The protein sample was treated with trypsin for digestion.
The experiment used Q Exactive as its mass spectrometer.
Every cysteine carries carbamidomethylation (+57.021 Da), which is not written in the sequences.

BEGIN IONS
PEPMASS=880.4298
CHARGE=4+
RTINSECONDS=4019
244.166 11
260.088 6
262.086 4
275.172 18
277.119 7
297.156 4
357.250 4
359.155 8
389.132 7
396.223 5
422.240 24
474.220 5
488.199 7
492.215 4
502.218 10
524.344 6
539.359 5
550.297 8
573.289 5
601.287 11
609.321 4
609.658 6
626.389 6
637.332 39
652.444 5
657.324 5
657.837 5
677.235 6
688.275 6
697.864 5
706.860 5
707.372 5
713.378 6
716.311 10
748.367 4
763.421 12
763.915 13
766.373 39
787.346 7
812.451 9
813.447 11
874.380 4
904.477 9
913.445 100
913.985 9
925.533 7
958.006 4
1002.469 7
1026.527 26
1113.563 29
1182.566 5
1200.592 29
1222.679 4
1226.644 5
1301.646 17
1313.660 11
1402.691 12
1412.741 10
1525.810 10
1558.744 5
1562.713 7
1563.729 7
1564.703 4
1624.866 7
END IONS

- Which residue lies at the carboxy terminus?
  Lysine, written K.

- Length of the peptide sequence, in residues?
  The peptide is 33 residues long.

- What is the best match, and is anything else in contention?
  1) VSGDEIDASKPTLVLVNSMCTTSSLFESQFGAK: 99%

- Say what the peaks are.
  m/z 260.088: internal-SGD
m/z 262.086: internal-CT
m/z 275.172: y3
m/z 277.119: internal-FE
m/z 359.155: b4
m/z 389.132: internal-SGDE
m/z 422.240: y4
m/z 488.199: b5
m/z 524.344: internal-PTLVL
m/z 550.297: y5
m/z 573.289: a6
m/z 601.287: b6
m/z 637.332: y6
m/z 657.324: b13++
m/z 697.864: b14-H2O++
m/z 706.860: b14++
m/z 716.311: b7
m/z 748.367: y7-H2O
m/z 763.421: b15++
m/z 766.373: y7
m/z 787.346: b8
m/z 874.380: b9
m/z 904.477: b18-H2O++
m/z 913.445: y8
m/z 1002.469: b10
m/z 1026.527: y9
m/z 1113.563: y10
m/z 1182.566: b12-H2O
m/z 1200.592: b12
m/z 1301.646: y12
m/z 1313.660: b13
m/z 1402.691: y13
m/z 1412.741: b14
m/z 1525.810: b15
m/z 1562.713: y14
m/z 1563.729: y14 M+1
m/z 1624.866: b16